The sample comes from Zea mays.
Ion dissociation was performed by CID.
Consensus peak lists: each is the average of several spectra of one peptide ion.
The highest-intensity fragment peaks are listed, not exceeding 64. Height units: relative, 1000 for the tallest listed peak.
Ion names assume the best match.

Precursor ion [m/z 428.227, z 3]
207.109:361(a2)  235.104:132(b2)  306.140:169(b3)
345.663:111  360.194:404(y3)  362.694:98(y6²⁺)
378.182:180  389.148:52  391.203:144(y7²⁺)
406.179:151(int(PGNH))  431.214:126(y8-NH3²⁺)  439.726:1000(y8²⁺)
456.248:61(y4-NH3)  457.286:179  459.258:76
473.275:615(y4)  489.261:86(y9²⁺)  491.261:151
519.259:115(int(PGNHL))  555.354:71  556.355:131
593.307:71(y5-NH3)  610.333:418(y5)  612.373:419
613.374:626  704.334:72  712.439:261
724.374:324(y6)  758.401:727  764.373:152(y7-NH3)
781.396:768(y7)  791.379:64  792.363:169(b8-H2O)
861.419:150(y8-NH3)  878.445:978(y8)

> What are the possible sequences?
SFAVPGNHLGQR
Estimated probability: 0.99

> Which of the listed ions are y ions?
y3, y4, y5, y6, y7, y8 and y9.